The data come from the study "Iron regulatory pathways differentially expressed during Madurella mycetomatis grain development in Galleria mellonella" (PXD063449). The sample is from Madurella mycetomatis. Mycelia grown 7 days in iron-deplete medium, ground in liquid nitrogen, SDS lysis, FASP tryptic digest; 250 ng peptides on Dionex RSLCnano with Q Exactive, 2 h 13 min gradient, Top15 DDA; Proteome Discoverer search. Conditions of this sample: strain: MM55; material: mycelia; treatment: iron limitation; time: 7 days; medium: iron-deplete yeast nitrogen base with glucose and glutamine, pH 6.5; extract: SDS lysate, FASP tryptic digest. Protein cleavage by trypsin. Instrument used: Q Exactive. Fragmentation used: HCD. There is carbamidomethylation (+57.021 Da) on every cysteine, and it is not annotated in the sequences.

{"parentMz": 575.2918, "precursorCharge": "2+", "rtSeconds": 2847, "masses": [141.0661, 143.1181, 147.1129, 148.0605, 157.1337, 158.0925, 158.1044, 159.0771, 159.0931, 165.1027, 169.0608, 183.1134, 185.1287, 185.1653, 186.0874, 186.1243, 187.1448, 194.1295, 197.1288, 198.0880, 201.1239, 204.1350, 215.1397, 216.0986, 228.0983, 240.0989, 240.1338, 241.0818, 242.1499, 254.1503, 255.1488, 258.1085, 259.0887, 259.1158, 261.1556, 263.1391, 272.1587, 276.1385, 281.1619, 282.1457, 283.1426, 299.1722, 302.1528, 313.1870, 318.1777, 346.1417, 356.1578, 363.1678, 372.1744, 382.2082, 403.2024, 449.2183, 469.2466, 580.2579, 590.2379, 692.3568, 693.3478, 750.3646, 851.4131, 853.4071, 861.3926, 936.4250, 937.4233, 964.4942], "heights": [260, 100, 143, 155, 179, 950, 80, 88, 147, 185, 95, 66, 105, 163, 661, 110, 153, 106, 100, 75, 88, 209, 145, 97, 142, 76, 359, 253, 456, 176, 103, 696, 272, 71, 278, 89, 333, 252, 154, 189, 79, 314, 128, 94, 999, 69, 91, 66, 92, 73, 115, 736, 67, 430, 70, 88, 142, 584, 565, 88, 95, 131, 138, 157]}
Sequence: NALTGLMMGGGK
Assignment confidence: 99%
Modified residues: none
Formula: C47H84N14O15S2
Theoretical neutral mass: 1148.5682 Da
Precursor mass error: +0.7 ppm
Bonds covered: 10 of 11
Precursor neutral mass: 1148.569 Da
Residues whose order the peaks leave open: N1-A2
Annotated peaks: {"int. TG-H2O": 141.07, "y1": 147.11, "int. AL-CO": 157.13, "a2": 158.09, "int. TG": 159.08, "b2-NH3": 169.06, "int. AL": 185.13, "b2": 186.09, "y2-H2O": 186.12, "int. LT-CO": 187.14, "int. LT-H2O": 197.13, "y2": 204.14, "int. LT": 215.14, "int. LTG-H2O": 254.15, "y3": 261.16, "int. LTG": 272.16, "b3-H2O": 281.16, "b3-NH3": 282.15, "b3": 299.17, "int. GLM": 302.15, "y4": 318.18, "b4-H2O": 382.21, "int. TGLM": 403.20, "y5": 449.22, "y6": 580.26, "y7": 693.35, "y8": 750.36, "y9": 851.41, "y10": 964.49}